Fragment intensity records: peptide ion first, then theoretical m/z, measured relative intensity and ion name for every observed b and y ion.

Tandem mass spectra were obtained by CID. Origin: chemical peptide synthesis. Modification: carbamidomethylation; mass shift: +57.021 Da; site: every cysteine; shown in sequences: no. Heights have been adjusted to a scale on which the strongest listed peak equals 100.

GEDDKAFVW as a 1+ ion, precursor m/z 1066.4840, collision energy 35
417.13;2% [b4]
545.22;7% [b5]
616.26;14% [b6]
650.37;2% [y5]
763.33;22% [b7]
765.39;4% [y6]
862.39;100% [b8]
880.42;3% [y7]

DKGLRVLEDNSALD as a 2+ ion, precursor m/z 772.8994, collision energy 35
247.13;2% [y2]
414.23;1% [b4]
456.27;4% [b8^2]
513.78;2% [b9^2]
519.24;3% [y5]
570.34;6% [b5]
614.32;11% [b11^2]
622.83;6% [y11^2]
634.27;2% [y6]
649.84;56% [b12^2]
651.34;3% [y12^2]
669.40;7% [b6]
706.38;100% [b13^2]
715.39;43% [y13^2]
763.31;10% [y7]
782.49;13% [b7]
876.39;2% [y8]
911.53;18% [b8]
975.46;1% [y9]
1026.56;22% [b9]
1131.56;2% [y10]
1140.60;5% [b10]
1227.63;3% [b11]
1244.65;2% [y11]
1298.67;6% [b12]
1301.67;6% [y12]

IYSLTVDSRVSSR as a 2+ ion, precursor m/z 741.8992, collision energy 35
262.15;2% [y2]
277.15;8% [b2]
346.20;65% [y6^2]
349.18;6% [y3]
364.19;12% [b3]
403.71;3% [y7^2]
448.25;16% [y4]
453.24;3% [y8^2]
477.27;2% [b4]
503.77;6% [y9^2]
518.28;2% [b9^2]
560.31;15% [y10^2]
567.81;1% [b10^2]
578.32;3% [b5]
604.35;30% [y5]
611.33;2% [b11^2]
654.84;1% [b12^2]
677.39;4% [b6]
685.36;22% [y12^2]
691.38;100% [y6]
792.41;11% [b7]
806.41;9% [y7]
905.48;5% [y8]
1006.53;6% [y9]
1035.55;9% [b9]
1119.61;2% [y10]
1134.62;5% [b10]
1206.64;3% [y11]
1221.65;4% [b11]
1308.68;12% [b12]

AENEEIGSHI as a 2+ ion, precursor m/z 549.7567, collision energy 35
201.09;16% [b2]
269.16;5% [y2]
315.13;6% [b3]
356.19;8% [y3]
392.70;2% [y7^2]
413.21;100% [y4]
444.17;16% [b4]
449.72;33% [y8^2]
484.21;37% [b9^2]
514.24;7% [y9^2]
526.30;54% [y5]
573.22;19% [b5]
655.34;35% [y6]
686.30;42% [b6]
743.32;5% [b7]
784.38;15% [y7]
830.35;3% [b8]
898.43;58% [y8]
967.41;10% [b9]

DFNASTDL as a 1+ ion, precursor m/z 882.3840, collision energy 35
263.10;2% [b2]
377.15;19% [b3]
435.21;5% [y4]
448.18;71% [b4]
506.25;9% [y5]
535.21;40% [b5]
620.29;19% [y6]
636.26;33% [b6]
751.29;100% [b7]

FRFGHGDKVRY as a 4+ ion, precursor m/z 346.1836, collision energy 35
182.08;20% [y1]
219.13;11% [y3^2]
226.13;6% [b3^2]
273.13;3% [b7^3]
283.18;26% [y4^2]
292.16;31% [y7^3]
304.18;11% [b2]
311.16;11% [y8^3]
315.83;6% [b8^3]
323.17;51% [b5^2]
338.18;100% [y2]
340.69;11% [y5^2]
351.68;9% [b6^2]
360.19;17% [y9^3]
369.20;89% [y6^2]
400.88;91% [b10^3]
409.19;57% [b7^2]
412.22;31% [y10^3]
437.25;31% [y3]
437.73;37% [y7^2]
451.25;9% [b3]
466.24;6% [y8^2]
473.24;17% [b8^2]
508.27;14% [b4]
539.78;3% [y9^2]
565.35;3% [y4]
645.33;3% [b5]